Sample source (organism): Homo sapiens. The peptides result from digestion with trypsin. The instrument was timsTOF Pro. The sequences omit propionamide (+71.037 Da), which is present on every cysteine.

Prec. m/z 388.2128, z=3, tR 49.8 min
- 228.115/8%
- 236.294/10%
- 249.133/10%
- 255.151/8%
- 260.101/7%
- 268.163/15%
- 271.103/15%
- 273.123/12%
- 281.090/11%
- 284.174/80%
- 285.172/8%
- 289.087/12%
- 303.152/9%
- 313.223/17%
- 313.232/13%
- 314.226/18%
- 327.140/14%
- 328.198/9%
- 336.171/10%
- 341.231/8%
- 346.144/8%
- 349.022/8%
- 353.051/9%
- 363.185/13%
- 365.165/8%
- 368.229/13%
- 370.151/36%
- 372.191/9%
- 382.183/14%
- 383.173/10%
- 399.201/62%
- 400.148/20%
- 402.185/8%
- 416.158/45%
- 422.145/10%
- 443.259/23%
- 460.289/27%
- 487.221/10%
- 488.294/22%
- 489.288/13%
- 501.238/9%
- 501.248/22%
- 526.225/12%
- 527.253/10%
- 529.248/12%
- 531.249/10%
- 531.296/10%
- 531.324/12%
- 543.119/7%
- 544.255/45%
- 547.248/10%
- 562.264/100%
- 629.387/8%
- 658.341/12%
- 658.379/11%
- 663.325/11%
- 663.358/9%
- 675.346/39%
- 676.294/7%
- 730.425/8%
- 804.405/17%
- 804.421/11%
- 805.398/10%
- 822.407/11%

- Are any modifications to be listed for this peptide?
  Yes. Reportable: deamidation on N8.

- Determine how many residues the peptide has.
  Its length is 10 residues.

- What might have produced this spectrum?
  IGGLFIYN[+0.9840]HK
Reliability: very strong

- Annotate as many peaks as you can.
  273.12 -> y4-NH3++, 284.17 -> y2+, 399.20 -> y3+, 416.16 -> int. YN[+0.9840]H, 488.29 -> b5+, 544.26 -> y4-H2O+, 562.26 -> y4+, 675.35 -> y5+, 805.40 -> y6-NH3+, 822.41 -> y6+